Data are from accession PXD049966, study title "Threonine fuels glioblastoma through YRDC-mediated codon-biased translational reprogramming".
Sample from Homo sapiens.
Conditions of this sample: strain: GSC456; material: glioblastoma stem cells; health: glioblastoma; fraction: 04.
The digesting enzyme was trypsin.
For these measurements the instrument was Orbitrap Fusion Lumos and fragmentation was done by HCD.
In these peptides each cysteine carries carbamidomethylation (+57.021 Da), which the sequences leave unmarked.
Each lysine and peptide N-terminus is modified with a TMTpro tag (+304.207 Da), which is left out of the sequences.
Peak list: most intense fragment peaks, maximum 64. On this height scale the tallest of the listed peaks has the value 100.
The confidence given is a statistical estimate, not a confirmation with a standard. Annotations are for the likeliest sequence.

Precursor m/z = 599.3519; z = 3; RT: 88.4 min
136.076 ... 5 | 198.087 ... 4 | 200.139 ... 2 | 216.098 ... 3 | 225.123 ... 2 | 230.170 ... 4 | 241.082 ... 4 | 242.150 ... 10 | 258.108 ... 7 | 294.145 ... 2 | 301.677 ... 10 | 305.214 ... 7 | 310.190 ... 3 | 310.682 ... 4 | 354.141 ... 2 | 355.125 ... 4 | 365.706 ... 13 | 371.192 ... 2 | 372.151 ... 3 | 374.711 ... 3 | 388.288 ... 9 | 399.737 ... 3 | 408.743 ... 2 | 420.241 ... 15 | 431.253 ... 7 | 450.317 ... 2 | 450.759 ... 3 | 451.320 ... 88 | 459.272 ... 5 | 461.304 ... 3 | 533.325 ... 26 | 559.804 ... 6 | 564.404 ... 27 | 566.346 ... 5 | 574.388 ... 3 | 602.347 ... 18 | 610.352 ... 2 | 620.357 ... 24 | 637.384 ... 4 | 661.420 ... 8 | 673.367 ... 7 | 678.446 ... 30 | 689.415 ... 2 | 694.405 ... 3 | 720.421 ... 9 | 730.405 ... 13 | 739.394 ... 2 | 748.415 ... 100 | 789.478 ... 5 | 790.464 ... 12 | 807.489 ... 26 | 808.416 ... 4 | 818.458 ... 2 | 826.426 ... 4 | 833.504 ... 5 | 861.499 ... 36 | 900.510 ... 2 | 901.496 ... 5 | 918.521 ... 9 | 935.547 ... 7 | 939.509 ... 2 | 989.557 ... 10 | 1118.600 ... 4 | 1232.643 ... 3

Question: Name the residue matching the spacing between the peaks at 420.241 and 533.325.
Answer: The residue matching the gap of 113.084 is leucine or isoleucine (L/I), residue mass 113.084.

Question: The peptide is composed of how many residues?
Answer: 10 amino acid residues.

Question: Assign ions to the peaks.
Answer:
* 451.320 = y(1)
* 564.404 = y(2)
* 678.446 = y(3)
* 807.489 = y(4)
* 935.547 = y(5)
* 420.241 = b(1)
* 533.325 = b(2)
* 620.357 = b(3)
* 748.415 = b(4)
* 861.499 = b(5)
* 989.557 = b(6)
* 1118.600 = b(7)
* 1232.643 = b(8)
* 661.420 = y(3)-NH3
* 789.478 = y(4)-H2O
* 790.464 = y(4)-NH3
* 918.521 = y(5)-NH3
* 459.272 = y(5)-H2O++
* 602.347 = b(3)-H2O
* 730.405 = b(4)-H2O
* 720.421 = a(4)
* 833.504 = a(5)
* 198.087 = internal-SQ-H2O
* 216.098 = internal-SQ
* 242.150 = internal-QL
* 258.108 = internal-QE
* 354.141 = internal-QEN-H2O
* 371.192 = internal-LQE
* 372.151 = internal-QEN
* 305.214 = tag ion

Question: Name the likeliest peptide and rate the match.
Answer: DLSQLQENLK (firm)

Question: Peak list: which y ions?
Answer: y1, y2, y3, y4 and y5.

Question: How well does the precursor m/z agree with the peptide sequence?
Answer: The mass error is +0.1 ppm, as the calculated m/z is 599.3518.

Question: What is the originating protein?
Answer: Cell division cycle and apoptosis regulator protein 1 (CCAR1, Q8IX12), residues 1089 to 1098.